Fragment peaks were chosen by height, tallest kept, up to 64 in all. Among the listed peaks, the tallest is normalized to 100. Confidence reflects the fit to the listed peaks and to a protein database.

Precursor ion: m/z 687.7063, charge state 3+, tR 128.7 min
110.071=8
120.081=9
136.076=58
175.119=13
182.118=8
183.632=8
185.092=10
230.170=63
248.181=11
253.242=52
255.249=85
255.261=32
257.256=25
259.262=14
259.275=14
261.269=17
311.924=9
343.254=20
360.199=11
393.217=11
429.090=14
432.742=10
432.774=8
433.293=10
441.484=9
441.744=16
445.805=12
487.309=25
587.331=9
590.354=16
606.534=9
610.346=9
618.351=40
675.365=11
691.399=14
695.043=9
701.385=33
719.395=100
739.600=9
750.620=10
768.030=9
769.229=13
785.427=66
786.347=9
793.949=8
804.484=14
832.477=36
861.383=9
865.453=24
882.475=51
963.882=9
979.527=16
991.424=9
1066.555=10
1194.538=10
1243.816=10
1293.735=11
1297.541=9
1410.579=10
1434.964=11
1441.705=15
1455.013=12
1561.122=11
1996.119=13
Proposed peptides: {"(+229.16)-LSGMTLYSPPPTNLQGR": "99%"}
Elemental formula: C88[13C]4H150N23[15N]O27S | Monoisotopic mass: 2060.0928 Da | Intensity explained: 54% | Observed mass: 2060.097 Da | Residues the ladder does not order: S2-G3, P11-T12, N13-L14, Q15-G16
Assignments:
b5	719.395
y7	785.427
intact tag	230.170
imm. Y	136.076
y8	882.475
b4	618.351
b6	832.477
b5-H2O	701.385
b3	487.309
y8-NH3	865.453
b1	343.254
y9	979.527
y8++	441.744
a4	590.354
a6	804.484
a5	691.399
y1	175.119
y7++	393.217
y3	360.199
y10	1066.555
int(SP)	185.092
y8-H2O++	432.742
y5	587.331

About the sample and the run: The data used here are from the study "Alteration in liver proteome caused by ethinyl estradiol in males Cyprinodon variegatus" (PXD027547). Species: Cyprinodon variegatus. Experimental condition: run type: fraction series; material: liver; sex: male; TMT mix: 5 ethinyl estradiol 100 ng/L pools and 5 solvent control (DMSO) pools; time: 7 days exposure. For digestion, trypsin was used. Acquired on LTQ Orbitrap Elite.